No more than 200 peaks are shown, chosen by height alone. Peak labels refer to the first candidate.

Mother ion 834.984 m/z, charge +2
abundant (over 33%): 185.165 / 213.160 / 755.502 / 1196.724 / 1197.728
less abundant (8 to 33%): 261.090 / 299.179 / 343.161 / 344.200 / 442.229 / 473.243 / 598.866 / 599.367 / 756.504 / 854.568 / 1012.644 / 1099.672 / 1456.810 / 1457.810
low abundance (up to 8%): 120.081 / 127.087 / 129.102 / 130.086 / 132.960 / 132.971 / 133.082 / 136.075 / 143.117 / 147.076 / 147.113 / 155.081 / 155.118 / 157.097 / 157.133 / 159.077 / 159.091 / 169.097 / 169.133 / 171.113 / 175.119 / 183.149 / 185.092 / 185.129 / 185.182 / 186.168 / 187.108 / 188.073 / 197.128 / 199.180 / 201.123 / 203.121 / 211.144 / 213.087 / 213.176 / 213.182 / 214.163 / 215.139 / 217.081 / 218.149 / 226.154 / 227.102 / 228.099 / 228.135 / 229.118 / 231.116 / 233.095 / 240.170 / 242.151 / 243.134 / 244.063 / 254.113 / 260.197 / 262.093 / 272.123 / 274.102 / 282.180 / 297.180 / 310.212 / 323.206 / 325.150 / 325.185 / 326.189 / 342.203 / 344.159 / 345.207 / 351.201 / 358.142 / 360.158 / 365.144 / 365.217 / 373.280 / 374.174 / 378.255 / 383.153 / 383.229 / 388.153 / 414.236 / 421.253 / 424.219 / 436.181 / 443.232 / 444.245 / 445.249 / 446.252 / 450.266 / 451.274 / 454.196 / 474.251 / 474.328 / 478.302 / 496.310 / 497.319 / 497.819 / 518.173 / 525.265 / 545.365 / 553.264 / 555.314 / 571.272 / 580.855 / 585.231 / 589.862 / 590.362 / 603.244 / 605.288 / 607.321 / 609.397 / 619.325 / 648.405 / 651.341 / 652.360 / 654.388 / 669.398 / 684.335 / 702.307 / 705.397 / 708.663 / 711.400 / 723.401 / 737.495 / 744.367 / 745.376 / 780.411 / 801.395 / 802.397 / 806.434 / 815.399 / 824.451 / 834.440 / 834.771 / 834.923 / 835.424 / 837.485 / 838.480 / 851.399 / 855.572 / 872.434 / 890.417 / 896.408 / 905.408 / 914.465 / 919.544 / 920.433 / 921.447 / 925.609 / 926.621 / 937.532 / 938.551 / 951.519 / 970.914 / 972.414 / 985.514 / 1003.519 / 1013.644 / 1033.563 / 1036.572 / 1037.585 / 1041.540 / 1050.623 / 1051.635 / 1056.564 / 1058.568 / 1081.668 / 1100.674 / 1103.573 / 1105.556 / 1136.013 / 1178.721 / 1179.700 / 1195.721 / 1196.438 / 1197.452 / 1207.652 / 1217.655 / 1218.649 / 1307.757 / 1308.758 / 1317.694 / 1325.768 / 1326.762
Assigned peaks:
m/z 147.11: y(1) +K
m/z 260.20: y(2) +L
m/z 373.28: y(3) +I
m/z 474.33: y(4) +T
m/z 545.37: y(5) +A
m/z 755.50: y(7) +PL
m/z 854.57: y(8) +V
m/z 925.61: y(9) +A
m/z 1012.64: y(10) +S
m/z 1099.67: y(11) +S
m/z 1196.72: y(12) +P
m/z 598.87: y(12)++
m/z 1325.77: y(13) +E
m/z 1456.81: y(14) +M
m/z 213.16: b(2) +IV
m/z 344.20: b(3) +M
m/z 473.24: b(4) +E
m/z 815.40: b(8)
m/z 914.47: b(9) +V
m/z 129.10: y(1)-H2O
m/z 130.09: y(1)-NH3
m/z 737.50: y(7)-H2O
m/z 497.82: y(10)-H2O++
m/z 1081.67: y(11)-H2O
m/z 1178.72: y(12)-H2O
m/z 1179.70: y(12)-NH3
m/z 589.86: y(12)-H2O++
m/z 1307.76: y(13)-H2O
m/z 654.39: y(13)-H2O++
m/z 326.19: b(3)-H2O
m/z 185.17: a(2)
m/z 445.25: a(4)
m/z 143.12: internal AV-CO
m/z 157.10: internal PS-CO
m/z 157.13: internal LA-CO
m/z 159.08: internal SA
m/z 169.13: internal VP-CO
m/z 171.11: internal AV
m/z 183.15: internal PL-CO
m/z 185.09: internal PS
m/z 185.13: internal LA
m/z 197.13: internal VP
m/z 203.12: internal VM-CO
m/z 211.14: internal PL
m/z 215.14: internal TI
m/z 227.10: internal EP
m/z 231.12: internal VM
m/z 233.10: internal ME-CO
m/z 254.11: internal PSS-H2O
m/z 261.09: internal ME
m/z 272.12: internal PSS
m/z 282.18: internal PLA
m/z 310.21: internal VPL
m/z 343.16: internal PSSA
m/z 358.14: internal MEP
m/z 360.16: internal VME
m/z 383.23: internal PLAT
m/z 442.23: internal PSSAV
m/z 496.31: internal PLATI
m/z 609.40: internal PLATIL
m/z 186.17: a(2) M+1
m/z 214.16: b(2) M+1
m/z 262.09: internal ME M+1
m/z 345.21: b(3) M+1
m/z 443.23: internal PSSAV M+1
m/z 446.25: a(4) M+1
m/z 474.25: b(4) M+1
m/z 590.36: y(12)-H2O++ M+1
m/z 599.37: y(12)++ M+1
m/z 756.50: y(7) M+1
m/z 855.57: y(8) M+1
m/z 1013.64: y(10) M+1
m/z 1100.67: y(11) M+1
m/z 1197.73: y(12) M+1
m/z 1308.76: y(13)-H2O M+1
m/z 1326.76: y(13) M+1
m/z 1457.81: y(14) M+1
Peptide matches:
1. IVMEPSSAVPLATILK, 0.99
Share of listed intensity explained: 78%
Cleavages seen: 13 of 15
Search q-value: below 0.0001
From protein: beta-hydroxyaspartate dehydratase (bhcB, A1B8Z2)
Position in protein: 273-288
Protein's organism: Paracoccus denitrificans
Neutral mass: 1667.953 Da

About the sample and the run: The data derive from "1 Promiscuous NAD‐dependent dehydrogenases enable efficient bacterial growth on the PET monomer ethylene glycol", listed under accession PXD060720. Source species: Paracoccus denitrificans SD1. Recorded for this sample: material: cells. The peptides result from digestion with trypsin. Spectra were recorded on Orbitrap Exploris 480 using HCD fragmentation.